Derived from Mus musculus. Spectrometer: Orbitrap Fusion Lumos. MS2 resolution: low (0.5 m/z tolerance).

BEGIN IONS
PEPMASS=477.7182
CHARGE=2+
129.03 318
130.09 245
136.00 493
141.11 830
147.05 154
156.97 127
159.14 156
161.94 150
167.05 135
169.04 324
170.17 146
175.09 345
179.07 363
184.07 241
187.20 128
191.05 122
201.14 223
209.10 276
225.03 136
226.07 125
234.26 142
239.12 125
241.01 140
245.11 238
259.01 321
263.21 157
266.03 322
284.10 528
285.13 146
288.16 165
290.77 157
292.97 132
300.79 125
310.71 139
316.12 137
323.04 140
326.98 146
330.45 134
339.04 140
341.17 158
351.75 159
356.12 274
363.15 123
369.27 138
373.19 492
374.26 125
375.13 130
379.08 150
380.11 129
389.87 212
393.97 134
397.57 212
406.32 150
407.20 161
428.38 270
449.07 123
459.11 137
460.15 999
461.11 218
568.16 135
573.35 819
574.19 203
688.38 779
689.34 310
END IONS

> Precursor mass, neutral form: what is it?
It is 953.422 Da, since (m/z − 1.00728) × 2 gives that value.

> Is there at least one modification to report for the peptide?
Yes, it bears phosphorylation on S1.

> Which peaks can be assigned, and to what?
175.09,y1+
373.19,y3+
460.15,y4+
573.35,y5+
688.38,y6+
356.12,y3-NH3+
169.04,b2-H3PO4+
284.10,b3-H3PO4+
239.12,a2+
374.26,y3+ M+1
461.11,y4+ M+1
574.19,y5+ M+1
689.34,y6+ M+1

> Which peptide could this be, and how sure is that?
* S(+79.97)VDISPTR, probability 99%

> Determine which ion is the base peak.
m/z 460.15, ion y4+, the last 4 residues (SPTR), charge 1+.